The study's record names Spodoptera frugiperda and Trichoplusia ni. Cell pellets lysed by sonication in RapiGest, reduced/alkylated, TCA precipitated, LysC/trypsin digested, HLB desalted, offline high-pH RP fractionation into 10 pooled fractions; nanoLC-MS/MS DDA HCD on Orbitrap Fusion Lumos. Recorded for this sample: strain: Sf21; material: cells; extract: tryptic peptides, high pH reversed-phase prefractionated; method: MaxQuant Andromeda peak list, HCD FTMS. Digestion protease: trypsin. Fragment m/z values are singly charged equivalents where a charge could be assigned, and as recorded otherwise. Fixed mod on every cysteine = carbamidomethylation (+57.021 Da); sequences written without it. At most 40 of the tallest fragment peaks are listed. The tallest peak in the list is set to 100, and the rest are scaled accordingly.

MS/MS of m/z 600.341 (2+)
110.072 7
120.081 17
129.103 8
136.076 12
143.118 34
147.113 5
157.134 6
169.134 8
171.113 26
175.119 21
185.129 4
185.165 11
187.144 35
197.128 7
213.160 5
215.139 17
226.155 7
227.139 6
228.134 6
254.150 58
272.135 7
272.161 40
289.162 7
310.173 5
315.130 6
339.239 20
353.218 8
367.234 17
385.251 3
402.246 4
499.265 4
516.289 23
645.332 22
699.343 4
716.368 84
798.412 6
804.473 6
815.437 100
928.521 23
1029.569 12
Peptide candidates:
* GLTIVAENINR (confidence 99%)
Modifications: none; Formula: C51H90N16O17; Theoretical neutral mass: 1198.6670 Da; Matched intensity: 83%; Bond coverage: 9 of 10; Precursor neutral mass: 1198.667 Da; Residues the ladder does not order: G1-L2
Matched peaks:
- a2, 143.12
- b2, 171.11
- y1, 175.12
- int IV-28, 185.17
- int LT-28, 187.14
- int LT-18, 197.13
- int IV, 213.16
- int LT, 215.14
- int NI, 228.13
- b3-18, 254.15
- y2-17, 272.14
- b3, 272.16
- y2, 289.16
- int AEN, 315.13
- b4-18, 367.23
- y3, 402.25
- y4-17, 499.27
- y4, 516.29
- y5, 645.33
- y6-17, 699.34
- y6, 716.37
- y7-17, 798.41
- y7, 815.44
- y8, 928.52
- y9, 1029.57